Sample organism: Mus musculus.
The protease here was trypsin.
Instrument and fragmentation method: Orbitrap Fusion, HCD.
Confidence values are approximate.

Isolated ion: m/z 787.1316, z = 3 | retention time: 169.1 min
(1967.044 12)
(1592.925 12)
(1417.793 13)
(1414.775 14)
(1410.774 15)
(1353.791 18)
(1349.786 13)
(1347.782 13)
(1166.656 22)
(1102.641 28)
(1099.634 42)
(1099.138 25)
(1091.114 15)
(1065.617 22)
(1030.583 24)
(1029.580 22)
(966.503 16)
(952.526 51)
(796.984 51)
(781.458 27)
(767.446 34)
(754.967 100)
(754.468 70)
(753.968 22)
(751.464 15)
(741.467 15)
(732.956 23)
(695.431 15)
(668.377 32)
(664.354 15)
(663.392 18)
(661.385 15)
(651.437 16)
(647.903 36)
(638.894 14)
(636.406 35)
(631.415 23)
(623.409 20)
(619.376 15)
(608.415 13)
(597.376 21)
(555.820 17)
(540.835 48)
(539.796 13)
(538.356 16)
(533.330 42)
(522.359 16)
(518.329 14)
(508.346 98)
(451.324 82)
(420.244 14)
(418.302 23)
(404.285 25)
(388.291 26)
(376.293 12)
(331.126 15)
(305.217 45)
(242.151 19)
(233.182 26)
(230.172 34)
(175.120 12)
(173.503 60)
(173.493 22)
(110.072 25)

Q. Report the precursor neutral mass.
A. A neutral mass of 2358.373 Da follows from (m/z − 1.00728) × 3.

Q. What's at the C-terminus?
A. It is lysine (K).

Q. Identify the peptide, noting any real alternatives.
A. (tmtpro)-LDK(tmtpro)DLTIGQMQGK(tmtpro) 99%

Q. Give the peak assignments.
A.
y1: 451.324
y2: 508.346
y3: 636.406
y4: 767.446
y6: 952.526
y7: 1065.617
y8: 1166.656
b1: 418.302
b2: 533.330
b4²⁺: 540.835
b5²⁺: 597.376
b6²⁺: 647.903
b8²⁺: 732.956
b9²⁺: 796.984
y3-NH3: 619.376
b6-H2O²⁺: 638.894
precursor-NH3³⁺: 781.458
cleaved tag: 305.217

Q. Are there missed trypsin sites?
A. 1, after K3.

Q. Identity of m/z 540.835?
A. m/z 540.835 is labelled b4²⁺, which refers to the first 4 residues (LDKD), charge 2+.